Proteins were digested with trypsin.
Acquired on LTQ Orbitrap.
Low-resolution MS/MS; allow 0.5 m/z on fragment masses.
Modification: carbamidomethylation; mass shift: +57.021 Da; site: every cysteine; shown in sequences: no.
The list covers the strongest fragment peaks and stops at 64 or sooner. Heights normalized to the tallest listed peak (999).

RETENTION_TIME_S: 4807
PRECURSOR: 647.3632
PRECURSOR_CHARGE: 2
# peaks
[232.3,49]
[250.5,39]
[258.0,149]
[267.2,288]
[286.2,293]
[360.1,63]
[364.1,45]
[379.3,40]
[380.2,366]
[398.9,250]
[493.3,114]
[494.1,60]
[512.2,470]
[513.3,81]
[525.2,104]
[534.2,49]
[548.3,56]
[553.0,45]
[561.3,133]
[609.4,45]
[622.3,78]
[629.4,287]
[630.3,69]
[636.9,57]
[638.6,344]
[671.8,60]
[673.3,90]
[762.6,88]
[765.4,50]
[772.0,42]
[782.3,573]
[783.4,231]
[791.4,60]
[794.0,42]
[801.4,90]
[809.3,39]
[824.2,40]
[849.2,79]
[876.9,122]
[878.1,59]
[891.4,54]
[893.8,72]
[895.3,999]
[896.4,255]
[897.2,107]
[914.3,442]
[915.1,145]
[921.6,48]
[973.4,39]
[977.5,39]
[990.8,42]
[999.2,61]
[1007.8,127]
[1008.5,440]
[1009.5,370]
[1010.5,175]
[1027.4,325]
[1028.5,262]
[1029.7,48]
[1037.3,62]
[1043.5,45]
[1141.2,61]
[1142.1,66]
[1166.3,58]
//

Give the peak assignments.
{"258.0": "a3", "267.2": "y2", "286.2": "b3", "380.2": "y3", "398.9": "b4", "493.3": "y4", "512.2": "b5", "513.3": "b5 iso1", "561.3": "y9^2", "622.3": "y5", "638.6": "p-18^2", "765.4": "y6-17", "782.3": "y6", "801.4": "b7", "895.3": "y7", "914.3": "b8", "915.1": "b8 iso1", "1008.5": "y8", "1027.4": "b9", "1028.5": "b9 iso1"}

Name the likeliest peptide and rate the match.
* DGIILCELINK[Label:13C(6)] | 99%

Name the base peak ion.
The peak at m/z 895.3 is y7: the last 7 residues (LCELINK), charge 1+.

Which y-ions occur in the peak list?
y2, y3, y4, y5, y6, y7, y8 and y9.